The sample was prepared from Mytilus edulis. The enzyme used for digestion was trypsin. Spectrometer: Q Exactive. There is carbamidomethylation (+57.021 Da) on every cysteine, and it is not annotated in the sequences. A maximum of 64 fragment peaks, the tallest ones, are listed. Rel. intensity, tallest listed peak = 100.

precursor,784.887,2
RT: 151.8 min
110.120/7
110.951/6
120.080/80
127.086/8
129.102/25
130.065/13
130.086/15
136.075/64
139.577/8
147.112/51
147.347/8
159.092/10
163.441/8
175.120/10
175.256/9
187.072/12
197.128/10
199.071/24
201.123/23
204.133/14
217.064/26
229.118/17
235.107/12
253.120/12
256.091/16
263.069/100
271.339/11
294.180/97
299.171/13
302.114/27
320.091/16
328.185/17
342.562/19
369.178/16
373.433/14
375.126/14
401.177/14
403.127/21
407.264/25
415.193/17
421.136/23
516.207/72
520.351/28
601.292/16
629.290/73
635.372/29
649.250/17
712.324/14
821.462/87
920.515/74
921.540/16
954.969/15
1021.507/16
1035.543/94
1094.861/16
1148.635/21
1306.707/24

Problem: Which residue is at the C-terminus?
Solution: K (lysine).

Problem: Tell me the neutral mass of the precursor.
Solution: 1567.759 Da, i.e. (m/z − 1.00728) × 2.

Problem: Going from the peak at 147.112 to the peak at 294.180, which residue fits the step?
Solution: Difference 147.068, in line with phenylalanine (F) (residue mass 147.068).

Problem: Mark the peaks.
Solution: 120.080 = imm F | 129.102 = y1-H2O | 130.086 = y1-NH3 | 147.112 = y1 | 159.092 = imm W | 199.071 = b2-CH4SO | 201.123 = int LD-CO | 229.118 = int LD | 256.091 = b3-CH4SO | 263.069 = b2 | 294.180 = y2 | 302.114 = int WD | 320.091 = b3 | 328.185 = int LDV | 403.127 = b4-H2O | 407.264 = y3 | 415.193 = int WDI | 421.136 = b4 | 516.207 = b5-H2O | 520.351 = y4 | 635.372 = y5 | 649.250 = b6 | 821.462 = y6 | 920.515 = y7 | 1035.543 = y8 | 1148.635 = y9 | 1306.707 = y11

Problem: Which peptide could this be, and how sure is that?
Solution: M[Oxidation]DGTLDVWDIIFK (confidence 99%)

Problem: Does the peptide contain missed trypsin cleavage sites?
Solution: No missed sites.

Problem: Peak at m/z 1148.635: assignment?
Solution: m/z: 1148.635 | Ion: y9 | Description: the last 9 residues (LDVWDIIFK), charge 1+

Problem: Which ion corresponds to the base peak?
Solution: That's b2 at m/z 263.069, in other words the first 2 residues (MD), charge 1+.